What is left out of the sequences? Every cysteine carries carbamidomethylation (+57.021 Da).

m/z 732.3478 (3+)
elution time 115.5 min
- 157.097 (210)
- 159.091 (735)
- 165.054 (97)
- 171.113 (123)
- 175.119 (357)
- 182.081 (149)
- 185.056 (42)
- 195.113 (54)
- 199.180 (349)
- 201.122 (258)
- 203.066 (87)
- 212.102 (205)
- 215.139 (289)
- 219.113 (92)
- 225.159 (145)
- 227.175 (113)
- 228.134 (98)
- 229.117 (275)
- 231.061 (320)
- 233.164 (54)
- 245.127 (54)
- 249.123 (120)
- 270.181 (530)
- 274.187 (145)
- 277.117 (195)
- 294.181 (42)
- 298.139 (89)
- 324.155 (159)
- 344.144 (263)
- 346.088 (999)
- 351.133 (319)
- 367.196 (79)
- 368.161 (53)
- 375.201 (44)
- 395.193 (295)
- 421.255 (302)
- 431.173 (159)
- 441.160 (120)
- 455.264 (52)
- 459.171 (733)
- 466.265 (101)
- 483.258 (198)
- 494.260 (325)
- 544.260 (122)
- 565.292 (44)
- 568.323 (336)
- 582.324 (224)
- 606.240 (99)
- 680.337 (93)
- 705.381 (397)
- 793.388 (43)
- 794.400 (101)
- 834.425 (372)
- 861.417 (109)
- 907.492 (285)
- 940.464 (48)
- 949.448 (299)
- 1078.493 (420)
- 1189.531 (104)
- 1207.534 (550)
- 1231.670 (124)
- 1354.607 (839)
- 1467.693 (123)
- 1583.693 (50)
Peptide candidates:
1. VGIIDDDIFEEDEHFFVR | very strong, 99%
Modifications: none
Calculated mass: 2194.0219 Da
Cleavages seen: 13 of 17
Measured neutral mass: 2194.022 Da
Peak identities:
- int DDD, 346.088
- y10, 1354.607
- int IDDD, 459.171
- y9, 1207.534
- b3, 270.181
- y8, 1078.493
- y5, 705.381
- y6, 834.425
- y1, 175.119
- y4, 568.323
- y3, 421.255
- y7, 949.448
- int IDD, 344.144
- b2, 157.097
- y2, 274.187
- y11, 1467.693
- y9-H2O, 1189.531

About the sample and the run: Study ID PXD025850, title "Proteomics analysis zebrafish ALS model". Sample organism: Danio rerio. Experimental condition: material: whole larvae; time: 6 days post fertilization. The protein sample was treated with trypsin for digestion. Note that the instrument was Q Exactive.